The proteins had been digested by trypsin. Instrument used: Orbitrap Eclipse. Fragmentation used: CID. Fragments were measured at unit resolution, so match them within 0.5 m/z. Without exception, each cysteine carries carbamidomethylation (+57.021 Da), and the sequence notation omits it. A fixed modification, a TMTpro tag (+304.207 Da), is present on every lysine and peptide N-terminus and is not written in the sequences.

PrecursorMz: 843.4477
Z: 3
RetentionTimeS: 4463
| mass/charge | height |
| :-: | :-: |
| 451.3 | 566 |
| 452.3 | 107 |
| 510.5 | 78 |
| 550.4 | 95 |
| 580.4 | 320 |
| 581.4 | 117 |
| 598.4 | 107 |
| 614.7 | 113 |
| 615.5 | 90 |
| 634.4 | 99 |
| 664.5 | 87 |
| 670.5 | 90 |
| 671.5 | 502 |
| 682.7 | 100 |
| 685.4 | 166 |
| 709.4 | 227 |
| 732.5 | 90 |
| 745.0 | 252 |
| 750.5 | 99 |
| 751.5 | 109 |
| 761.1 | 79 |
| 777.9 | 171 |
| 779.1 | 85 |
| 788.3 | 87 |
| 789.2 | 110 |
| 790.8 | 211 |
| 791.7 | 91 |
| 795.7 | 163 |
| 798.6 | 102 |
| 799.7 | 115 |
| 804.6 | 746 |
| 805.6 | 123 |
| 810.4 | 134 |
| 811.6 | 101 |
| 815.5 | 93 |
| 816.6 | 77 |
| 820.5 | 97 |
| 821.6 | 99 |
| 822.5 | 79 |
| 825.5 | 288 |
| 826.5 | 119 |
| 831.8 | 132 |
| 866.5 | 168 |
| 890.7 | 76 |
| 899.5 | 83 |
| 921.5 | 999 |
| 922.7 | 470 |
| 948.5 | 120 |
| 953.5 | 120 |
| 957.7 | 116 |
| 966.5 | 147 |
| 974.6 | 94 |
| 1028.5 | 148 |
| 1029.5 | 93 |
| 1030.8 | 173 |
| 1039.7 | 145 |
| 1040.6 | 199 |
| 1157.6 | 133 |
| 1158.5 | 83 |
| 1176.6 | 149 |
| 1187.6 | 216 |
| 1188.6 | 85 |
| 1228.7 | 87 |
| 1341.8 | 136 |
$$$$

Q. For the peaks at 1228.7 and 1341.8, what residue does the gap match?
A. The interval measures 113.1 and matches leucine or isoleucine (L/I), residue mass 113.1.

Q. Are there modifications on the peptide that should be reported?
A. The answer is no.

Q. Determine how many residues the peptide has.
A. 17 amino acid residues.

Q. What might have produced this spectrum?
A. ETVSEAPPLLFSDEEEK - firm, 99%

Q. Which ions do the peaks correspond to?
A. 451.3 is y1; 580.4 is y2; 709.4 is y3; 953.5 is y5; 1040.6 is y6; 1187.6 is y7; 804.6 is y11²⁺; 634.4 is b3; 921.5 is b6; 1228.7 is b9; 1341.8 is b10; 671.5 is b10²⁺; 745.0 is b11²⁺; 820.5 is y4-H2O; 452.3 is y1 13C; 581.4 is y2 13C; 922.7 is b6 13C; 1188.6 is y7 13C

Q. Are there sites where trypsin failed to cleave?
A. None present.